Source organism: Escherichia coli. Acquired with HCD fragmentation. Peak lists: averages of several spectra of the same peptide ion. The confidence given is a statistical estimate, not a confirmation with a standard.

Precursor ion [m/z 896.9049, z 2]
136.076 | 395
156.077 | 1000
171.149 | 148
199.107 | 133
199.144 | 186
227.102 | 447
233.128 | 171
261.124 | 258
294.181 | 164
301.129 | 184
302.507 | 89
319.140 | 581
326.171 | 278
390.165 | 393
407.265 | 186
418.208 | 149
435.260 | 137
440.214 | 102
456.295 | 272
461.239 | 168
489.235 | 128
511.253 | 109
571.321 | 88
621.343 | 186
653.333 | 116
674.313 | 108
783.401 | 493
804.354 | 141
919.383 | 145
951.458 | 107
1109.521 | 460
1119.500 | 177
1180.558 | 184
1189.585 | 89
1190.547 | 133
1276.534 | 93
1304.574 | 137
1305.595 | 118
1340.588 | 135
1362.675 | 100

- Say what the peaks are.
  - imm(Y), 136.076
- y1, 156.077
- int VV-28, 171.149
- int PE-28, 199.107
- int VV, 199.144
- int PE, 227.102
- a2, 233.128
- b2, 261.124
- y2-18, 301.129
- y2, 319.140
- int PEV, 326.171
- b3, 390.165
- y3, 418.208
- int PEVN, 440.214
- a4, 461.239
- b4, 489.235
- int PEVNA, 511.253
- b6, 674.313
- y7, 804.354
- y8, 919.383
- y10, 1119.500
- y11, 1190.547
- b12, 1276.534
- y12, 1304.574
- y12 isotope, 1305.595

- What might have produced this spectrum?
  {"YPEVNASIDGDDVVYH": "very high, 99%"}

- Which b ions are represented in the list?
  b2, b3, b4, b6 and b12.

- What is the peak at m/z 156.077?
  Ion: y1. m/z: 156.077. Corresponds to the last residue (H), charge 1+.

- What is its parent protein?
  Dihydrolipoyllysine-residue succinyltransferase component of 2-oxoglutarate dehydrogenase complex (sucB, P0AFG6), residues 249 to 264.